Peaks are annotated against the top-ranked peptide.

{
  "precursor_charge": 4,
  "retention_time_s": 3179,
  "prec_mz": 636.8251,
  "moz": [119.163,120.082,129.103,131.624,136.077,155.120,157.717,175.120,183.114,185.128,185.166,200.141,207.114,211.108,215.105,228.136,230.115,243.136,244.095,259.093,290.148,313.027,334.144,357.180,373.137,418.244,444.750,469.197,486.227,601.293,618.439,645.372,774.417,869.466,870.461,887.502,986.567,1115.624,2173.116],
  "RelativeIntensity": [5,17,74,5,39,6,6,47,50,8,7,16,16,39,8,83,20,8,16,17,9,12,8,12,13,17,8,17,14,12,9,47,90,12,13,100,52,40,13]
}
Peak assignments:
ion	m/z
y_1 +R	175.12
y_2 +D	290.15
y_3 +K	418.24
y_5 +NL	645.37
y_6 +E	774.42
y_7 +L	887.50
y_8 +V	986.57
y_9 +E	1115.62
b_2 +LN	228.14
b_3 +E	357.18
b_4 +E	486.23
b_2-NH3	211.11
b_4-NH3	469.20
a_2	200.14
internal VD	215.11
internal EL	243.14
internal NE	244.10
internal EE	259.09
internal NEE	373.14
Best candidate: LNEELKVDEETQ[Deamidated]EVLENLKDR
Conf.: 50%
Other possibilities: LNEELKVDEETQEVLENLKDR selected as M+1 [50%]
The extra dalton could be deamidation or an isotope peak.
Protein match: 45 kDa calcium-binding protein (SDF4, Q9BRK5)
Taxon: Homo sapiens
Neutral mass: 2543.271 Da

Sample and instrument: The sample was prepared from Homo sapiens. The digest was prepared with trypsin. How were the ions fragmented? By HCD.